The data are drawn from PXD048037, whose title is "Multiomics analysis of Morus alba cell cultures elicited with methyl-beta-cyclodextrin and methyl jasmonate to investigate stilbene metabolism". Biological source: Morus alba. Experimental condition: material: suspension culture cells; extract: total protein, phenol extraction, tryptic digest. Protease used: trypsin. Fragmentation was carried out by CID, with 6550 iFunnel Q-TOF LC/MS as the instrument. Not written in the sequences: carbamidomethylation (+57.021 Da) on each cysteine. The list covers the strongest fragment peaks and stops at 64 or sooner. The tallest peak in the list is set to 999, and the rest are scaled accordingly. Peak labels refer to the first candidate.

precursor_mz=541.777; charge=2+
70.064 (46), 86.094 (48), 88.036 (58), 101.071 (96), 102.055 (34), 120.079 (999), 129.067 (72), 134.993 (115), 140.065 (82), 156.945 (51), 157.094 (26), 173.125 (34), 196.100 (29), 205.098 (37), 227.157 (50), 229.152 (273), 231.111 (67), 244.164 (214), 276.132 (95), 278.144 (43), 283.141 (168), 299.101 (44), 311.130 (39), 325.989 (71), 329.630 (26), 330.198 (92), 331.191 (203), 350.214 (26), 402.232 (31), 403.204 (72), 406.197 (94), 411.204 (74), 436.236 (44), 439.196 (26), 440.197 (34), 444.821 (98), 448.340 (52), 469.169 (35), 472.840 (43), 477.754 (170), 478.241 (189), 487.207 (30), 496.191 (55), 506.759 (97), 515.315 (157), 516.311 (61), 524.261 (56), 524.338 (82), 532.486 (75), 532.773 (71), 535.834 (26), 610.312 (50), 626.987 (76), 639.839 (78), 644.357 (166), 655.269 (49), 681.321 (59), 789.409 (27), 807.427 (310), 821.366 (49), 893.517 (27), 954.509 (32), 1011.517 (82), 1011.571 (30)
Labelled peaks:
| m/z | ion |
|---|---|
| 244.16 | y2+ |
| 331.19 | y3+ |
| 402.23 | y4+ |
| 515.32 | y5+ |
| 644.36 | y6+ |
| 807.43 | y7+ |
| 477.75 | y8++ |
| 1011.52 | y9+ |
| 129.07 | b2+ |
| 276.13 | b3+ |
| 439.20 | b4+ |
| 681.32 | b6+ |
| 789.41 | y7-H2O+ |
| 101.07 | a2+ |
| 411.20 | a4+ |
| 532.77 | precursor-H2O++ |
| 205.10 | GF internal |
| 406.20 | YEL internal |
| 70.06 | imm P |
| 86.09 | imm L/I |
| 102.06 | imm E |
| 120.08 | imm F |
Interpretation: AGFYELASPK
Conf.: firm
PTMs: none; Formula: C51H75N11O15; Calculated monoisotopic mass: 1081.5444 Da; Explained intensity: 53%; Source protein: NADP-dependent alkenal double bond reductase P2 (L484_020362, W9S476); Measured neutral mass: 1081.539 Da; Peptide ends: one end was not made by the enzyme; Residues the ladder does not order: P9-K10